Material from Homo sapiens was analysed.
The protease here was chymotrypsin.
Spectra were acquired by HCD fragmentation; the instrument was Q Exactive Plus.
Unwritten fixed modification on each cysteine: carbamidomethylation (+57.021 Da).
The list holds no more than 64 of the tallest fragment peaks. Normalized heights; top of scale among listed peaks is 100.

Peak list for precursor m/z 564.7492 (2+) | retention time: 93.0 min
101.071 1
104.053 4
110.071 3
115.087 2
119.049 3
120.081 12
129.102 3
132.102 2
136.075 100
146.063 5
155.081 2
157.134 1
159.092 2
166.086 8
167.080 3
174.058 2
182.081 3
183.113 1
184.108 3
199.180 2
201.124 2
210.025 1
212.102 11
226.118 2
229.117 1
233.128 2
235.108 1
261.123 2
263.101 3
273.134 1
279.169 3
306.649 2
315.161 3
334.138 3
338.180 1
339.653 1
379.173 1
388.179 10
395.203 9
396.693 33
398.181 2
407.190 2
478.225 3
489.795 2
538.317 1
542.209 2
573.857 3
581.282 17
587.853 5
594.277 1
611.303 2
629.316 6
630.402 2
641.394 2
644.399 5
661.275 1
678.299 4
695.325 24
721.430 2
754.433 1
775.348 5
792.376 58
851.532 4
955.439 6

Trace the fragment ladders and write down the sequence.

Given a precursor m/z of 564.7492 and a charge of 2+, the neutral mass equals 1127.484 Da.

y series (read from the C-terminus; start 19.018, water plus a proton):
y1 182.081: +163.063 = Y
y2 338.180: +156.099 = R
y3 395.203: +57.023 = G
y4 581.282: +186.079 = W
y5 695.325: +114.043 = N
y6 792.376: +97.051 = P
y7 955.439: +163.063 = Y
Going from the last y ion to the whole peptide (MH+): 173.05 = M with the terminal +42.01

The matched sequence, (ac)-MYPNWGRY, has a theoretical mass of 1127.486 Da.

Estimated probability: 0.99
Peak identities: [(136.075, "imm Y"), (792.376, "y(6)"), (396.693, "y(6)(2+)"), (695.325, "y(5)"), (581.282, "y(4)"), (212.102, "PN internal"), (388.179, "y(6)-17(2+)"), (395.203, "y(3)"), (955.439, "y(7)"), (146.063, "a(1)"), (775.348, "y(6)-17"), (678.299, "y(5)-17"), (104.053, "imm M"), (478.225, "y(7)(2+)"), (182.081, "y(1)"), (184.108, "PN-28 internal"), (174.058, "b(1)"), (611.303, "PNWGR internal"), (233.128, "YP-28 internal"), (261.123, "YP internal"), (159.092, "imm W"), (398.181, "PNW internal"), (339.653, "y(5)-17(2+)"), (338.180, "y(2)")]